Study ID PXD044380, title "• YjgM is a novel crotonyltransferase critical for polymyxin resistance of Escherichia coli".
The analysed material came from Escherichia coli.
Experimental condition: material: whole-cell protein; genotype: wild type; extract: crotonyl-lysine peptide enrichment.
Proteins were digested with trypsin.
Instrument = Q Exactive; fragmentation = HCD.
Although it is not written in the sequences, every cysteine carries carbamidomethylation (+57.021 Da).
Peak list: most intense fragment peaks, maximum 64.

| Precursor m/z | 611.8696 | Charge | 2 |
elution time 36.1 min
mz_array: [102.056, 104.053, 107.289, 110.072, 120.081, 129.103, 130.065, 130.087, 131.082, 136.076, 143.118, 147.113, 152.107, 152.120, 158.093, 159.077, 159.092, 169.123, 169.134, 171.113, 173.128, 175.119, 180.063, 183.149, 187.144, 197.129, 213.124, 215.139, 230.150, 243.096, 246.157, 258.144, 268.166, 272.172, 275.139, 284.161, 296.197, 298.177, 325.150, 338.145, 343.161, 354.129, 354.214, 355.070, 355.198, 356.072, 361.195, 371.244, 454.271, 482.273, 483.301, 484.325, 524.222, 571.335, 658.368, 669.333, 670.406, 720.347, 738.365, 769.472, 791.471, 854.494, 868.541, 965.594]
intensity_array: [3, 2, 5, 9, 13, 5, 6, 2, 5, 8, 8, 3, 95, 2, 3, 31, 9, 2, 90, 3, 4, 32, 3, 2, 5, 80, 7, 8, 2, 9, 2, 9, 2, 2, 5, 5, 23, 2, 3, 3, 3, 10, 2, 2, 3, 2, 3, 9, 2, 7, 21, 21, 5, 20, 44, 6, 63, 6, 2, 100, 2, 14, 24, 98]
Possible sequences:
#1 TGVPVVWIK[Crotonyl]R - confident, 99%
Mods: crotonylation on K9; Calculated monoisotopic mass: 1221.7234 Da; Backbone bonds with an ion: 8 of 9; Protein: NADH-quinone oxidoreductase subunit C/D (nuoC, Q8XCW9); Protein's organism: Escherichia coli; Residues whose order the peaks leave open: T1-G2
Peak identities: 131.082: a2, 158.093: y1-NH3, 159.077: b2, 159.092: immonium W, 169.134: internal VP-CO, 175.119: y1, 197.129: internal VP, 230.150: a3, 258.144: b3, 296.197: internal VPV, 354.214: y2-NH3, 355.198: b4, 371.244: y2, 454.271: b5, 483.301: y7++, 484.325: y3, 670.406: y4, 769.472: y5, 868.541: y6, 965.594: y7